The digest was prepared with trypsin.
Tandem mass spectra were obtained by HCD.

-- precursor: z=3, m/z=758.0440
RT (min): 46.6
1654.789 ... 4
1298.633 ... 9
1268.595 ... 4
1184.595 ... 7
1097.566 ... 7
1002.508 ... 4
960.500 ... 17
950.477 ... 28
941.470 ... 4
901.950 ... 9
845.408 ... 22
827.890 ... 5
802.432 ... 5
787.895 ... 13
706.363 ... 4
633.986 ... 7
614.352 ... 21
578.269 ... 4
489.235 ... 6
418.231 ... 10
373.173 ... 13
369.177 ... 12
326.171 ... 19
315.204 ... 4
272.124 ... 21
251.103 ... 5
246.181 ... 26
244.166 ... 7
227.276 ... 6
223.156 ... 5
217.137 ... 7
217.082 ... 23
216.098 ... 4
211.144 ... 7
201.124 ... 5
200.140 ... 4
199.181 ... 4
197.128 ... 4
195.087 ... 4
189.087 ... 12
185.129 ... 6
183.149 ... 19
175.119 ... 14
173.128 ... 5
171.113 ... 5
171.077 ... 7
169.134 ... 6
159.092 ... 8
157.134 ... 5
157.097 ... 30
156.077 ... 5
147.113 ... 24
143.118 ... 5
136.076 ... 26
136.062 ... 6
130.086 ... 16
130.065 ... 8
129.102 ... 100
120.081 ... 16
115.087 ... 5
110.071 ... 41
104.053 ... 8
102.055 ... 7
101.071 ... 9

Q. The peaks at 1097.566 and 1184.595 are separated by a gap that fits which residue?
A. The difference is 87.029, which corresponds to serine (S), residue mass 87.032.

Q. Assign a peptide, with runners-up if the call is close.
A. GVDTPIDYLNSHGTSTPVGDVK
P(correct): 99%
Other contenders: none found

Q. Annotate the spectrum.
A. imm(H) at 110.071; a2 at 129.102; y1-17 at 130.086; imm(Y) at 136.076; y1 at 147.113; b2 at 157.097; int. PV-28 at 169.134; int. TS-18 at 171.077; int. PI-28 at 183.149; int. TS at 189.087; int. HG at 195.087; int. PV at 197.128; int. PI at 211.144; int. DT at 217.082; y2 at 246.181; b3 at 272.124; int. PID at 326.171; int. PVGD at 369.177; b4 at 373.173; y4 at 418.231; int. PIDY at 489.235; y6 at 614.352; y14^2+ at 706.363; y15^2+ at 787.895; y8 at 802.432; y16^2+ at 845.408; y17^2+ at 901.950; y18-18^2+ at 941.470; y18^2+ at 950.477; y10 at 960.500; y11 at 1097.566; y12 at 1184.595; y13 at 1298.633

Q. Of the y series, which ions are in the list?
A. y1, y2, y4, y6, y8, y10, y11, y12, y13, y14, y15, y16, y17 and y18.

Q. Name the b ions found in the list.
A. b2, b3 and b4.